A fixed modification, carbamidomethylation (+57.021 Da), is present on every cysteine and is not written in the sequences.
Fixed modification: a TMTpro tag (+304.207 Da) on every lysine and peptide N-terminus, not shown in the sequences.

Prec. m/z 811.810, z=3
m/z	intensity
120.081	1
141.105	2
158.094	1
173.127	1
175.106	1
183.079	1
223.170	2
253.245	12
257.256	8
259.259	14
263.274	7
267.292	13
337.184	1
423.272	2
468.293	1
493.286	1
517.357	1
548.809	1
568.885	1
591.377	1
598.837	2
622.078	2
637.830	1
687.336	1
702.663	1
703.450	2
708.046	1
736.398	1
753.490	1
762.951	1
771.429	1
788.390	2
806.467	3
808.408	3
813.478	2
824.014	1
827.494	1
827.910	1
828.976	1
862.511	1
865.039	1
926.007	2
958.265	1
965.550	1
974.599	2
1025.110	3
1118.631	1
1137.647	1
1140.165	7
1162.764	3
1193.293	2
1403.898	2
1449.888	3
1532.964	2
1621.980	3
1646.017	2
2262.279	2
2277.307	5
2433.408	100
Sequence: LPRPLPALLQELTEATPNR
P(correct): 90%
Alternatives: none
Molecular formula: C103[13C]7H186N28[15N]2O31
Matched intensity: 46%
From protein: Alpha-N-acetylglucosaminidase (Naglu, G3HLX3)
Protein's organism: Cricetulus griseus
Measured neutral mass: 2432.408 Da
Order taken from the database: L1-L8, L9-Q10, E14-R19
Identified fragments: [(158.09, "y1-NH3"), (687.34, "y6"), (788.39, "y7"), (865.04, "b13-H2O²⁺"), (1162.76, "b8"), (1403.90, "b10"), (1532.96, "b11"), (1646.02, "b12"), (2433.41, "parent")]

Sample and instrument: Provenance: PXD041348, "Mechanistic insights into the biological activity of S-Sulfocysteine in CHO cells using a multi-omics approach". This sample is of Cricetulus griseus origin. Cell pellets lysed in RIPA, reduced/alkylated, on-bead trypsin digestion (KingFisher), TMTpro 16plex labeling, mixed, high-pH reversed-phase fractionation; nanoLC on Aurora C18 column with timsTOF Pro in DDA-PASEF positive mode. Recorded for this sample: run type: fraction series; strain: CHO-K1 GS; material: cells; extract: tryptic peptides, high pH reversed-phase fraction; fraction: fraction 4. The digesting enzyme was trypsin. Data were collected on timsTOF Pro.